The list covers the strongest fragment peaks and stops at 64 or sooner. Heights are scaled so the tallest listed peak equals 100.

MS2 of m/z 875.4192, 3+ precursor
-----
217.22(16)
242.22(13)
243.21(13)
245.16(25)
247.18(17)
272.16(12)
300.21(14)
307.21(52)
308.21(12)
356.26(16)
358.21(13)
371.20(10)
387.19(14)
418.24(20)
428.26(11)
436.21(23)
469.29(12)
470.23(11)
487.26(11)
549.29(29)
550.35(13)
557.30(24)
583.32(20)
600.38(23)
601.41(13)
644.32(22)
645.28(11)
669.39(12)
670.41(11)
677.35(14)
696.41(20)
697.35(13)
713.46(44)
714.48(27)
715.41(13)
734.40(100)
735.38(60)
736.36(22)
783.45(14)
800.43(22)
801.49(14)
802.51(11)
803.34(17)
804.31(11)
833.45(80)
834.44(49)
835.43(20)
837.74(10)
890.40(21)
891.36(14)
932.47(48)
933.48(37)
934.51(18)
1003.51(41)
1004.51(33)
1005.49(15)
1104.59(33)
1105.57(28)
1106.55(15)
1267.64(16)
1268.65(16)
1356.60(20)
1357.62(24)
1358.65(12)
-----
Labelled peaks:
307.21 y2
436.21 y3
549.29 y4
677.35 y5
734.40 y6
833.45 y7
932.47 y8
1003.51 y9
1104.59 y10
1267.64 y11
245.16 b2
358.21 b3
487.26 b4
1357.62 b13
418.24 y3-H2O
469.29 b4-H2O
583.32 b5-H2O
696.41 b6-H2O
783.45 b7-H2O
217.22 a2
550.35 y4 isotope
735.38 y6 isotope
834.44 y7 isotope
933.48 y8 isotope
1004.51 y9 isotope
1105.57 y10 isotope
1358.65 b13 isotope
Candidate: LMLQ(+0.98)NISPSDAGEYTAVVGQLEC(+57.02)K, probability 0.85; LMLQN(+0.98)ISPSDAGEYTAVVGQLEC(+57.02)K, probability 0.05
Modified residues: deamidation on Q4 and carbamidomethylation on C23
Mass error: -5.8 ppm
Bond coverage: 13 of 23
Protein match: Titin (TTN, Q8WZ42)
Location: 2851-2874
Residues the ladder does not order: L1-M2, N5-E13, C23-K24

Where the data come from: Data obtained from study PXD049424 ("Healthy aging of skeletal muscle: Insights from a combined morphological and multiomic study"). The analysed material came from Homo sapiens. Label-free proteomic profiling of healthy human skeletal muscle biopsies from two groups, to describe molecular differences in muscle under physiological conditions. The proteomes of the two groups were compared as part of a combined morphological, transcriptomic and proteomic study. Experimental condition: material: skeletal muscle biopsy; clinical group: healthy (no neuromuscular disorder); extract: whole tissue protein lysate, tryptic digest. Enzyme: trypsin. Peptides were fragmented with HCD and the spectra were recorded on Orbitrap Fusion Lumos. The fragment scans are low resolution (about ±0.5 m/z).